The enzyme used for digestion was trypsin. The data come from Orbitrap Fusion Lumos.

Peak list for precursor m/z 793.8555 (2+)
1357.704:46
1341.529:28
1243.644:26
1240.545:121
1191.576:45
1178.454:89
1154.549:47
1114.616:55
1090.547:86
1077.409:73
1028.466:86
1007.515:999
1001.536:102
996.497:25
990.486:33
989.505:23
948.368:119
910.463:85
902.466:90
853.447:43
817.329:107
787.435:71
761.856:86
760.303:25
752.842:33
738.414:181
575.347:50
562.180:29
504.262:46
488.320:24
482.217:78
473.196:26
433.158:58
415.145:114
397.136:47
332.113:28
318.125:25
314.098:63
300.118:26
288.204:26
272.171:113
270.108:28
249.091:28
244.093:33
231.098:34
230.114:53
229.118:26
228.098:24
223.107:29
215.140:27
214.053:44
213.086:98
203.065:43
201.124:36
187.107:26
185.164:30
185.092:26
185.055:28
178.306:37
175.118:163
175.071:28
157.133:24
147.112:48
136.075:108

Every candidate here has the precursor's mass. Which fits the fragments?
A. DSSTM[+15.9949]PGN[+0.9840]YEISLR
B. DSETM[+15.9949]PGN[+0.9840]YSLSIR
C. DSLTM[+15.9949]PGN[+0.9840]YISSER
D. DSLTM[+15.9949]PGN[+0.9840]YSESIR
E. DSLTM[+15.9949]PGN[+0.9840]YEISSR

Which one? B, DSETM[+15.9949]PGN[+0.9840]YSLSIR.

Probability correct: 0.99
Peak assignments: 136.075 (imm. Y) | 175.071 (a2) | 175.118 (y1) | 185.055 (b2-H2O) | 201.124 (internal SL) | 203.065 (b2) | 213.086 (internal ET-H2O) | 231.098 (internal ET) | 249.091 (internal TM[+15.9949]) | 270.108 (internal PGN[+0.9840]) | 288.204 (y2) | 314.098 (b3-H2O) | 332.113 (b3) | 415.145 (b4-H2O) | 433.158 (b4) | 488.320 (y4) | 504.262 (y9++) | 562.180 (b5-H2O) | 575.347 (y5) | 738.414 (y6) | 761.856 (parent-CH4SO++) | 853.447 (y7) | 910.463 (y8) | 989.505 (y9-H2O) | 990.486 (y9-NH3) | 1007.515 (y9) | 1090.547 (y10-CH4SO) | 1154.549 (y10)